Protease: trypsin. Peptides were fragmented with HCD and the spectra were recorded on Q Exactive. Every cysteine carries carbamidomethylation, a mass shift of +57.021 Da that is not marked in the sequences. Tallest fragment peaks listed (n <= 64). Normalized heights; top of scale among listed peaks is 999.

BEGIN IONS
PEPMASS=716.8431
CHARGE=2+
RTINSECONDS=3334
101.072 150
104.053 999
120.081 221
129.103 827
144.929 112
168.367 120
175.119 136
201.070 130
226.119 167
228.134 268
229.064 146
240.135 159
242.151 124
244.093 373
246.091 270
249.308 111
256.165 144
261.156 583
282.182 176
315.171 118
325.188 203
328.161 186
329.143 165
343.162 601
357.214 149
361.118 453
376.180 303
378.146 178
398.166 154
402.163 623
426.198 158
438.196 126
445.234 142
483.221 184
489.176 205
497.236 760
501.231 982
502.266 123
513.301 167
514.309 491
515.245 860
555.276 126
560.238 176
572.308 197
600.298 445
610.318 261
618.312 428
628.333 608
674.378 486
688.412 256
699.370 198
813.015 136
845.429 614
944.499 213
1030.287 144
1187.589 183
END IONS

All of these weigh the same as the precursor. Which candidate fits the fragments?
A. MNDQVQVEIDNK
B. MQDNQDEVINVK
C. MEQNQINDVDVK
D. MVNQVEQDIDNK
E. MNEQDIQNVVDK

A.

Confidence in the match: 99%
Marked peaks: 261.156 y2+, 376.180 y3+, 618.312 y5+, 845.429 y7+, 944.499 y8+, 1187.589 y10+, 246.091 b2+, 361.118 b3+, 489.176 b4+, 129.103 y1-H2O+, 600.298 y5-H2O+, 699.370 y6-H2O+, 229.064 b2-NH3+, 343.162 internal-DQV, 101.072 imm Q, 104.053 imm M